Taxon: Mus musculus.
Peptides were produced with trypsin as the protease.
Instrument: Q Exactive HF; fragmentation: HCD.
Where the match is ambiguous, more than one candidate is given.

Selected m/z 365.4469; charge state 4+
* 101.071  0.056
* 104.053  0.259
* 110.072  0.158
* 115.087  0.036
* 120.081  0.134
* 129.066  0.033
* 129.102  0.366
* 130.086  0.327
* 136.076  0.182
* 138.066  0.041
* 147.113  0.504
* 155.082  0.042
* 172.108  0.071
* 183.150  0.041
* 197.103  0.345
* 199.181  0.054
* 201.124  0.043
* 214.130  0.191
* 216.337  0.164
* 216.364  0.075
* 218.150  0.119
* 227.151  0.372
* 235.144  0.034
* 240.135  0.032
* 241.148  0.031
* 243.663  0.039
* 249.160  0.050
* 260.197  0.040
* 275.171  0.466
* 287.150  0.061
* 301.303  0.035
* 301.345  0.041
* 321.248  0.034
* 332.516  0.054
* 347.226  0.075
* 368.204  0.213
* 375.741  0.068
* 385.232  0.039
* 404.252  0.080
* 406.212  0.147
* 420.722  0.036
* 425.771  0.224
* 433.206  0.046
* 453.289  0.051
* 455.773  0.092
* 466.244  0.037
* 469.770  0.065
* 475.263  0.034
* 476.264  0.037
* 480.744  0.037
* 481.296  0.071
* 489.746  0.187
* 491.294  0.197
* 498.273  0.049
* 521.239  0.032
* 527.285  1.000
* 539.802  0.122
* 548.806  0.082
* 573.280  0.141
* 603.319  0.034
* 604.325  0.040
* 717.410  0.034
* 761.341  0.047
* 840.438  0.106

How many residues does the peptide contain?
14 residues long.

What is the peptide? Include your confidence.
  GRPGIIRGMDMGAK	99%

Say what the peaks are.
101.071 -> GA-CO internal, 104.053 -> imm. M, 129.066 -> GA internal, 129.102 -> y1-H2O, 130.086 -> y1-NH3, 147.113 -> y1, 155.082 -> PG internal, 197.103 -> b2-NH3, 201.124 -> y2-NH3, 214.130 -> b2, 218.150 -> y2, 241.148 -> b5^2, 275.171 -> y3, 368.204 -> b4, 375.741 -> b7^2, 404.252 -> b8^2, 406.212 -> y4, 433.206 -> y8^2, 469.770 -> b9^2, 480.744 -> y9-H2O^2, 489.746 -> y9^2, 521.239 -> y5, 527.285 -> b10^2

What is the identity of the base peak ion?
The peak at m/z 527.285 is the ion b10^2, which here means the first 10 residues (GRPGIIRGMD), charge 2+.